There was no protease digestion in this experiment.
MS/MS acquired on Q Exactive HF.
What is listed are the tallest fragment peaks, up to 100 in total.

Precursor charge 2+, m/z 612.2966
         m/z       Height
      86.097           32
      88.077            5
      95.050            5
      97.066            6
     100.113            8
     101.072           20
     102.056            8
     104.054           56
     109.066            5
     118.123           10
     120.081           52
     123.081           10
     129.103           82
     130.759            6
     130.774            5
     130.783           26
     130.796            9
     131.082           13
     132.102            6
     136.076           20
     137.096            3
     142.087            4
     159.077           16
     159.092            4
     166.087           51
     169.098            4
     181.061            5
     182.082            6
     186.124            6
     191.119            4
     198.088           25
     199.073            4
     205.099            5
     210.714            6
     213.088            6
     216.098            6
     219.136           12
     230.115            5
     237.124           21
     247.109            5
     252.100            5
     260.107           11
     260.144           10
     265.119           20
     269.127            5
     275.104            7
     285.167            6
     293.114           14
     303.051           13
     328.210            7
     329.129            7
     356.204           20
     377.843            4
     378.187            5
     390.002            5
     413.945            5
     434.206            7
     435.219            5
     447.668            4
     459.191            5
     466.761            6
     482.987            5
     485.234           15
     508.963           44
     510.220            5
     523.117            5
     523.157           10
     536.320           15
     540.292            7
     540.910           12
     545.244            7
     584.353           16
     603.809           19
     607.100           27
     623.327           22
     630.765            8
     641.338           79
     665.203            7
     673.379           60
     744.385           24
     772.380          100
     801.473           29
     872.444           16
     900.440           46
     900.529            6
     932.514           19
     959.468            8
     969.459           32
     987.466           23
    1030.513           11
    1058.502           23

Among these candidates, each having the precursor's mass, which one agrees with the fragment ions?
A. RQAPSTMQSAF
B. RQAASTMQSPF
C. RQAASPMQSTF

Answer A: RQAPSTMQSAF. How many b and y ions match? 10 for A, 4 for B and 4 for C.

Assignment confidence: 0.99
Fragment assignments:
m/z 101.07: imm Q
m/z 104.05: imm M
m/z 120.08: imm F
m/z 166.09: y1
m/z 237.12: y2
m/z 285.17: b2
m/z 328.21: a3
m/z 356.20: b3
m/z 434.21: y4-H2O
m/z 485.23: b9-H2O++
m/z 540.29: b5
m/z 545.24: int. PSTMQ
m/z 623.33: b6-H2O
m/z 641.34: b6
m/z 744.39: a7
m/z 772.38: b7
m/z 872.44: a8
m/z 900.44: b8
m/z 969.46: b9-H2O
m/z 987.47: b9
m/z 1030.51: a10
m/z 1058.50: b10